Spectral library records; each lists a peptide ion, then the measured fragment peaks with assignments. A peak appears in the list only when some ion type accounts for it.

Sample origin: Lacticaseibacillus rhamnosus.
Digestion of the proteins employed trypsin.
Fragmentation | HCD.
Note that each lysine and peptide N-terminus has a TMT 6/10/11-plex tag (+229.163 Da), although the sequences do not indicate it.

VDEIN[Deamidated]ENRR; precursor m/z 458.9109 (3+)
112.0868 <84> (immonium R-NH3); 175.1187 <180> (y1); 223.1347 <399> (y3++); 230.1697 <367> (cleaved tag); 278.6503 <114> (y4-H2O++); 287.6563 <1000> (y4++);
336.6565 <128> (y5-NH3++); 345.1698 <709> (y5++); 401.7106 <326> (y6++); 428.2379 <78> (y3-NH3); 444.2658 <475> (b2); 445.2636 <103> (y3);
457.2233 <91> (y7-H2O++); 466.2338 <203> (y7++); 545.3130 <144> (a3); 557.2788 <128> (y4-NH3); 573.3092 <696> (b3); 672.3062 <262> (y5-NH3);
686.3936 <96> (b4); 801.4186 <327> (b5)
Est. probability: 99%

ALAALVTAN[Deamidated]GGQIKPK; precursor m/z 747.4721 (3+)
230.1707 <499> (cleaved tag); 301.2077 <290> (b1); 414.2932 <240> (b2); 473.3262 <623> (y2); 485.3283 <311> (b3); 556.3657 <387> (b4);
593.3892 <1000> (y7++); 650.9038 <298> (y8++); 669.4503 <488> (b5); 768.5146 <235> (b6); 884.5394 <143> (b14++); 914.0565 <158> (y14++);
1055.6337 <188> (b9); 1056.6317 <192> (b9 iso1)
Est. probability: 99%

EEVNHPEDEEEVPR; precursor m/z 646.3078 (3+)
110.0714 <952> (immonium H); 112.0872 <29> (immonium R-NH3); 175.1190 <88> (y1); 199.1078 <179> (int PE-CO); 227.1028 <129> (int PE); 230.1698 <85> (cleaved tag);
235.1199 <27> (int HP); 255.1454 <109> (y2-NH3); 272.1718 <164> (y2); 331.2181 <31> (a1); 342.1286 <70> (int PED); 359.2116 <55> (b1);
371.2403 <113> (y3); 411.2077 <32> (b5-NH3++); 419.7167 <143> (b5++); 471.1743 <46> (int PEDE); 488.2563 <166> (b2); 500.2826 <103> (y4);
532.7655 <35> (b7++); 541.2435 <65> (y9-H2O++); 550.2491 <356> (y9++); 559.3327 <48> (a3); 587.3233 <232> (b3); 590.2797 <38> (b8++);
600.2164 <52> (int PEDEE); 629.3248 <104> (y5); 640.3038 <31> (prec-H2O+++); 640.6343 <119> (prec-NH3+++); 654.8029 <41> (b9++); 673.3734 <110> (a4);
701.3672 <1000> (b4); 719.3244 <38> (b10++); 719.8267 <42> (b10++ iso1); 729.2604 <35> (int PEDEEE); 758.3676 <163> (y6); 783.8401 <89> (b11++);
810.4313 <180> (a5); 821.3992 <101> (b5-NH3); 838.4268 <296> (b5); 873.3954 <329> (y7); 984.4302 <48> (y8-H2O); 1002.4380 <270> (y8);
1099.4911 <669> (y9)
Est. probability: 99%